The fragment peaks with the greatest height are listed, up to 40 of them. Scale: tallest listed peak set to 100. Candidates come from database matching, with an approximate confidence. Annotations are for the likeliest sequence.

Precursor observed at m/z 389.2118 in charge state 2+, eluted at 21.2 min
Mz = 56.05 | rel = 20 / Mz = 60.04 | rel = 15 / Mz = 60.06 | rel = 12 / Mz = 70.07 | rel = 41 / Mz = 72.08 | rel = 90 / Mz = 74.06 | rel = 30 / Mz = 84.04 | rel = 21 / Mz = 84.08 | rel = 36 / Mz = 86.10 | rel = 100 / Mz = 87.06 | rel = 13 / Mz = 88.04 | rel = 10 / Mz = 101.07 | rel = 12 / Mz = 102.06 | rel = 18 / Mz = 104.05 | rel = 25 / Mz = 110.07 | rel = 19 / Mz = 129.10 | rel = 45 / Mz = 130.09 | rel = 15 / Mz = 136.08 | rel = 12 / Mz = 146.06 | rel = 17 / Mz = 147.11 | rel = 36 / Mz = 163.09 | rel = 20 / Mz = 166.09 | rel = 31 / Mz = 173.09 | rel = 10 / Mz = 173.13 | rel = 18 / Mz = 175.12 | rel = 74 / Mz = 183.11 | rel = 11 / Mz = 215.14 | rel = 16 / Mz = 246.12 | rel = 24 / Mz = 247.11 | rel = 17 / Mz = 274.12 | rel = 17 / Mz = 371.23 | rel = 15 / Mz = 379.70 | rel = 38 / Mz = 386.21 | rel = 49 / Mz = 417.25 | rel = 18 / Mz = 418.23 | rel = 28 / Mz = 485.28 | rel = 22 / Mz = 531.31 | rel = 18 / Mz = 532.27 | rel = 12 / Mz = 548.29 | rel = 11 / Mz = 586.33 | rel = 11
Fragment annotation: {"86.10": "immonium L/I", "72.08": "immonium V", "129.10": "y1-H2O", "70.07": "immonium P", "84.08": "immonium K-NH3", "147.11": "y1", "418.23": "y4", "104.05": "immonium M", "531.31": "y5", "247.11": "b2", "130.09": "y1-NH3", "60.04": "immonium S", "183.11": "b2-CH4SO"}
Plausible peptides:
1. VM(ox)LPSSK, almost certain, 98%
Modifications: oxidation on M2 | Molecular formula: C33H60N8O11S | Precursor mass error: -1.5 ppm | Bond coverage: 3 of 6 | Protein's organism: Bos taurus | Measured neutral mass: 776.409 Da

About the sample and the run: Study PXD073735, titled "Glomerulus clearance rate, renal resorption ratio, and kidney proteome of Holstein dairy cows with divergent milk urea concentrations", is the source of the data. Source species: Bos taurus. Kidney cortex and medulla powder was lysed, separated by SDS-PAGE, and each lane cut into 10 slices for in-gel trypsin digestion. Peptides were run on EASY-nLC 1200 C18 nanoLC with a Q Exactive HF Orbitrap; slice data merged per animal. Recorded for this sample: strain: German Holstein; material: kidney cortex and medulla; medium: total mixed ration, 15% crude protein. Digestion: trypsin. The instrument in this experiment was Q Exactive HF.